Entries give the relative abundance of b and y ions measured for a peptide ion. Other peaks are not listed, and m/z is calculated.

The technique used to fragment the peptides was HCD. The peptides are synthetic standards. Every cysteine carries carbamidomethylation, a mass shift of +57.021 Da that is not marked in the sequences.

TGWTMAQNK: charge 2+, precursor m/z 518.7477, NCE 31
147.113 100 (y1+)
159.076 12 (b2+)
261.156 14 (y2+)
389.214 17 (y3+)
439.713 3 (y7++)
446.203 5 (b4+)
460.251 24 (y4+)
591.292 85 (y5+)
648.281 5 (b6+)
692.340 62 (y6+)
776.340 1 (b7+)
878.419 7 (y7+)
935.440 4 (y8+)

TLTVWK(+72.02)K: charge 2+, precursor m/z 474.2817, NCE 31
147.113 36 (y1+)
215.139 63 (b2+)
316.187 10 (b3+)
316.692 1 (y4++)
347.229 29 (y2+)
415.255 3 (b4+)
423.758 1 (y6++)
533.308 62 (y3+)
632.377 23 (y4+)
733.424 100 (y5+)
846.508 4 (y6+)

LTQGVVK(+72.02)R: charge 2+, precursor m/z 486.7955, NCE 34
175.119 22 (y1+)
215.139 13 (b2+)
287.190 2 (y4++)
375.235 23 (y2+)
379.730 2 (y6++)
400.219 2 (b4+)
430.253 1 (y7++)
474.303 41 (y3+)
573.372 14 (y4+)
630.393 100 (y5+)
758.452 65 (y6+)
859.500 21 (y7+)

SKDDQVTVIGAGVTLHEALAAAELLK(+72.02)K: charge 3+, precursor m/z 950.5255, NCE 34
147.113 32 (y1+)
216.134 33 (b2+)
331.161 25 (b3+)
347.229 100 (y2+)
446.188 28 (b4+)
460.313 35 (y3+)
522.272 5 (b10++)
573.397 22 (y4+)
574.247 18 (b5+)
673.315 41 (b6+)
683.390 21 (y12++)
686.359 3 (b14++)
702.440 11 (y5+)
773.477 20 (y6+)
774.363 15 (b7+)
811.431 6 (b16++)
844.514 25 (y7+)
868.501 6 (y16++)
873.431 23 (b8+)
875.952 12 (b17++)
904.020 3 (y17++)
911.471 11 (b18++)
915.551 34 (y8+)
932.531 28 (y18++)
968.013 11 (b19++)
986.515 28 (b9+)
989.073 24 (y19++)
1003.531 17 (b20++)
1028.635 25 (y9+)
1038.607 6 (y20++)
1043.537 8 (b10+)
1074.568 15 (b22++)
1089.131 30 (y21++)
1099.672 41 (y10+)
1114.574 9 (b11+)
1138.665 6 (y22++)
1139.090 8 (b23++)
1171.595 14 (b12+)
1195.632 3 (b24++)
1202.694 4 (y23++)
1228.715 39 (y11+)
1252.174 4 (b25++)
1260.208 5 (y24++)
1270.664 5 (b13+)
1317.721 8 (y25++)
1365.774 42 (y12+)
1371.711 6 (b14+)
1478.858 12 (y13+)
1484.796 7 (b15+)
1579.905 15 (y14+)
1678.974 4 (y15+)
1735.995 8 (y16+)
1864.054 10 (y18+)
1977.138 3 (y19+)

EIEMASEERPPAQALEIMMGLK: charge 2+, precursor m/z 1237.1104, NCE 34
147.113 88 (y1+)
243.134 61 (b2+)
260.197 35 (y2+)
317.218 100 (y3+)
372.177 80 (b3+)
448.259 94 (y4+)
503.217 15 (b4+)
574.254 11 (b5+)
579.299 56 (y5+)
635.293 12 (b11++)
692.383 32 (y6+)
734.840 11 (b13++)
770.359 38 (b14++)
777.928 15 (y14++)
821.426 15 (y7+)
891.422 20 (b16++)
1005.547 11 (y9+)
1075.472 69 (b9+)
1398.748 16 (y13+)
1468.674 11 (b13+)
1539.711 13 (b14+)
1652.795 14 (b15+)
1781.837 22 (b16+)

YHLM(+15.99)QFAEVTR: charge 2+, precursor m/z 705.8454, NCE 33
175.119 28 (y1+)
276.167 3 (y2+)
301.130 100 (b2+)
375.235 9 (y3+)
414.214 33 (b3+)
504.278 3 (y4+)
575.315 8 (y5+)
624.314 26 (y10++)
722.383 17 (y6+)
850.442 22 (y7+)
997.477 23 (y8+)
1110.561 32 (y9+)

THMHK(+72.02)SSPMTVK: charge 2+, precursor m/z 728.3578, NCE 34
147.113 59 (y1+)
239.114 7 (b2+)
347.229 89 (y3+)
478.269 22 (y4+)
978.446 32 (b8+)
1109.487 100 (b9+)
1309.603 33 (b11+)

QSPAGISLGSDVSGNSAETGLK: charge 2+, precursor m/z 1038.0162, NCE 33
147.113 28 (y1+)
216.098 14 (b2+)
260.197 16 (y2+)
313.151 18 (b3+)
317.218 20 (y3+)
418.266 41 (y4+)
441.209 9 (b5+)
547.309 26 (y5+)
554.293 8 (b6+)
618.346 15 (y6+)
705.378 32 (y7+)
754.409 8 (b8+)
819.421 10 (y8+)
876.442 24 (y9+)
930.471 29 (y20++)
963.474 60 (y10+)
1062.543 26 (y11+)
1177.570 19 (y12+)
1264.602 31 (y13+)
1321.623 99 (y14+)
1434.707 38 (y15+)
1521.739 100 (y16+)
1691.845 15 (y18+)

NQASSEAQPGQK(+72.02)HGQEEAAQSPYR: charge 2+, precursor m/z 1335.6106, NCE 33
175.119 18 (y1+)
243.109 49 (b2+)
314.146 29 (b3+)
435.235 35 (y3+)
879.414 22 (y15++)
927.940 88 (y16++)
1235.565 100 (y11+)
1372.624 69 (y12+)
1854.873 64 (y16+)

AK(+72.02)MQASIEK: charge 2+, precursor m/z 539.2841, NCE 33
147.113 10 (y1+)
272.160 53 (b2+)
276.155 12 (y2+)
389.239 8 (y3+)
403.201 7 (b3+)
403.707 1 (y7++)
476.271 15 (y4+)
503.766 9 (y8++)
531.260 4 (b4+)
547.309 23 (y5+)
602.297 1 (b5+)
675.367 24 (y6+)
689.329 1 (b6+)
806.408 100 (y7+)
1006.524 3 (y8+)

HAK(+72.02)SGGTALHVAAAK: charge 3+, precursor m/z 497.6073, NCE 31
145.097 1 (y3++)
147.113 12 (y1+)
209.103 2 (b2+)
218.150 1 (y2+)
230.150 1 (y5++)
248.629 1 (b4++)
289.187 1 (y3+)
298.679 1 (y6++)
360.224 1 (y4+)
409.219 1 (b3+)
448.235 1 (b9++)
459.293 1 (y5+)
496.251 1 (b4+)
498.285 100 (y11++)
516.765 1 (b10++)
553.273 1 (b5+)
566.299 1 (b11++)
596.352 1 (y6+)
610.294 1 (b6+)
672.855 1 (b14++)
709.436 1 (y7+)
711.342 1 (b7+)
782.379 1 (b8+)
881.520 1 (y9+)
895.463 1 (b9+)
995.563 1 (y11+)
1082.595 1 (y12+)

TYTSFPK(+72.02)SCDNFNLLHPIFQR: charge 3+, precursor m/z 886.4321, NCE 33
175.119 21 (y1+)
265.118 26 (b2+)
366.166 5 (b3+)
399.224 7 (y6++)
450.246 9 (y3+)
563.330 3 (y4+)
660.383 100 (y5+)
797.442 40 (y6+)
910.526 18 (y7+)
1023.610 10 (y8+)
1137.653 12 (y9+)